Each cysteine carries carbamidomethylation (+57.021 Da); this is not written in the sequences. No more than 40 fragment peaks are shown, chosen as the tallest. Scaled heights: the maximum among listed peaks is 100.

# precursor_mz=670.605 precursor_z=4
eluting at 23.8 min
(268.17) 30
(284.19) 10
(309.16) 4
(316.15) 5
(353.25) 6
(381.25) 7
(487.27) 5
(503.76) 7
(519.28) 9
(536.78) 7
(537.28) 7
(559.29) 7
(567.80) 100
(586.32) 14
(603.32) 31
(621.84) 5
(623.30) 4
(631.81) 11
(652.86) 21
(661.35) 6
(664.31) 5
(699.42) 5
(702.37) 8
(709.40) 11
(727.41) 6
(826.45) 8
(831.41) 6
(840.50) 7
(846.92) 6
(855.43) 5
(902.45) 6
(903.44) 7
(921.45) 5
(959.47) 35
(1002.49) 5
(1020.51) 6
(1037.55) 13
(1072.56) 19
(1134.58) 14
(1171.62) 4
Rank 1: NSDPHIGLSVNQLVAPPNPQRPSNK
Est. probability: 90%
Modified residues: none | Elemental formula: C115H187N37O37 | Share of listed intensity explained: 58% | Bond coverage: 9 of 24 | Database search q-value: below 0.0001 | Organism: Myxococcus xanthus | Stretches of unproven order: N1-I6, G7-S9, N11-Q12, P17-N18, P19-K25
Interpreted peaks: 826.45 = y7+, 1037.55 = y9+ +PN, 519.28 = y9++, 567.80 = y10++ +P, 603.32 = y11++ +A, 652.86 = y12++ +V, 709.40 = y13++ +L, 664.31 = b6+, 921.45 = b9+ +GLS, 1020.51 = b10+ +V, 631.81 = b12++ +NQ, 559.29 = y10-NH3++, 1002.49 = b10-H2O+, 623.30 = b12-NH3++, 268.17 = internal-VAP, 309.16 = internal-PPN, 381.25 = internal-LVAP

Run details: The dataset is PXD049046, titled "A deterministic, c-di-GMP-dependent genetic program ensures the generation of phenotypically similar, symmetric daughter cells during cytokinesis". The sample is from Myxococcus xanthus. Recorded for this sample: material: cells; treatment: biotin 100 µM and cephalexin 35 µg/ml; time: 4 h; medium: 1% CTT liquid medium; extract: streptavidin enrichment of biotinylated proteins, on-bead tryptic digest. The peptides come from proteins digested with trypsin. The fragmentation method was HCD, and the measurements were made on Orbitrap Exploris 480.